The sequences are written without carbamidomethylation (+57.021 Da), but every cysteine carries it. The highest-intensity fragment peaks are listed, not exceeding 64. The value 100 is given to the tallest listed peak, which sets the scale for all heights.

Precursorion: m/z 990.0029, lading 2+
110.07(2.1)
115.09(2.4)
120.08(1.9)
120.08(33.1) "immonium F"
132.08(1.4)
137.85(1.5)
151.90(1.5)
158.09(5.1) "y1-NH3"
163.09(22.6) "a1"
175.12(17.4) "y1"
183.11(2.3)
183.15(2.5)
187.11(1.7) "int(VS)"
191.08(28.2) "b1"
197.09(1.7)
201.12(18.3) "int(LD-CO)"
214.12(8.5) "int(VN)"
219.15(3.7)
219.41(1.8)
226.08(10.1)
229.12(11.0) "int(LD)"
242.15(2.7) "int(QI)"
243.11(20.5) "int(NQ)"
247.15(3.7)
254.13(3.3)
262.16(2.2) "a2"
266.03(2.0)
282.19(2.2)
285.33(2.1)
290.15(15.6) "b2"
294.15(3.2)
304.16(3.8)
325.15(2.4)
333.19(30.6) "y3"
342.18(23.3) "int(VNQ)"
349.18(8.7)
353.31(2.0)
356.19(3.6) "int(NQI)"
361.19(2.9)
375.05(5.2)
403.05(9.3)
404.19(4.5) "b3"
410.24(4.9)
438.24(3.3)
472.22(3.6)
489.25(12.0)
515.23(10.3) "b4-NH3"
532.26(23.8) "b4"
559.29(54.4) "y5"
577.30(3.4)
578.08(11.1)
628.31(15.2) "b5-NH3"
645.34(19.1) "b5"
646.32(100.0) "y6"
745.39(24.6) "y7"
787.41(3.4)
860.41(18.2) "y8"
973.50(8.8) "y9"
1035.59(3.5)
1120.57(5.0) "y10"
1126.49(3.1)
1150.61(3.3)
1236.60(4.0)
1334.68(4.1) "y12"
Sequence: [Carbamyl]-FVNQIVDFLDVSPEGTR
Estimated confidence: 99%
Mods: carbamylation on the N-terminus
Monoisotopic mass: 1977.9796 Da
Precursor error: +5.9 ppm
Matched intensity: 79%
Backbone bonds with an ion: 13 of 16
Protein match: Matrilin-4 (MATN4, O95460)
Observed mass: 1977.991 Da
Order not fixed by the main ion series: V6-D7, P13-E14, G15-T16

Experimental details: The sample comes from Homo sapiens. Cleavage enzyme: trypsin. The technique used to fragment the peptides was HCD.